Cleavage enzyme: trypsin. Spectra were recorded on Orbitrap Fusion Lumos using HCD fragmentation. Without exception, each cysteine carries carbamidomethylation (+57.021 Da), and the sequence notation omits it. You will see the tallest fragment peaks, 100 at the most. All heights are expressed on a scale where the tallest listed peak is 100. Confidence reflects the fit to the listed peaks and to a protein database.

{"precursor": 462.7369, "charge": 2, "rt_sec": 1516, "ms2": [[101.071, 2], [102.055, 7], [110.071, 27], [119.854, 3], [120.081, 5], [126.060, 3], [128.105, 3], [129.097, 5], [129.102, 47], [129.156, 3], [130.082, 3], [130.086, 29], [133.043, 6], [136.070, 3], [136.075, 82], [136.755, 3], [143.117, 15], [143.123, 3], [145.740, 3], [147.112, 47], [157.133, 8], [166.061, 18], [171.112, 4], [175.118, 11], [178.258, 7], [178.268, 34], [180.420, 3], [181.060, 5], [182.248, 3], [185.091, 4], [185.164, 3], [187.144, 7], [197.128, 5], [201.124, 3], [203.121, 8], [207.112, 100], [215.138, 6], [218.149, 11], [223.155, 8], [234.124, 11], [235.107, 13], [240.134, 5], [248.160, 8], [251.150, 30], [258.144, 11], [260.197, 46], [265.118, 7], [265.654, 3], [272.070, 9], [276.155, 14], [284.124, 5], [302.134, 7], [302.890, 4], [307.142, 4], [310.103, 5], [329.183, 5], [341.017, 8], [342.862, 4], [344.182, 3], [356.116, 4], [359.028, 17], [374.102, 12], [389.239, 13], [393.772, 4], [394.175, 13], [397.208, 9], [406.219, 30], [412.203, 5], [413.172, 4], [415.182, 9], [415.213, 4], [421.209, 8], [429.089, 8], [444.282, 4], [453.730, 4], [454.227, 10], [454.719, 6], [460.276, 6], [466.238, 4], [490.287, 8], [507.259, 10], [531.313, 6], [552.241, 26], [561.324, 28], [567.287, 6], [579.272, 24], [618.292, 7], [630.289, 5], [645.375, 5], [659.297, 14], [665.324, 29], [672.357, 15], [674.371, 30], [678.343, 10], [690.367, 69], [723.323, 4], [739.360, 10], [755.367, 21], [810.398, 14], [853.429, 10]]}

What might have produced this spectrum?
AYEATLEK
Confidence: 99%
Could also be: nothing close

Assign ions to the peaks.
102.055: imm. E; 129.102: y1-H2O; 130.086: y1-NH3; 136.075: imm. Y; 147.112: y1; 207.112: a2; 235.107: b2; 258.144: y2-H2O; 276.155: y2; 284.124: internal EAT-H2O; 302.134: internal EAT; 344.182: internal TLE; 389.239: y3; 453.730: precursor-H2O^2+; 454.227: precursor-NH3^2+; 490.287: y4; 561.324: y5; 672.357: y6-H2O; 690.367: y6; 853.429: y7

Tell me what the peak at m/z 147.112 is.
m/z 147.112 is y1: the last residue (K), charge 1+.

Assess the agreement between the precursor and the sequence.
The error is -0.8 ppm relative to the theoretical m/z of 462.7373.

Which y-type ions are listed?
y1, y2, y3, y4, y5, y6 and y7.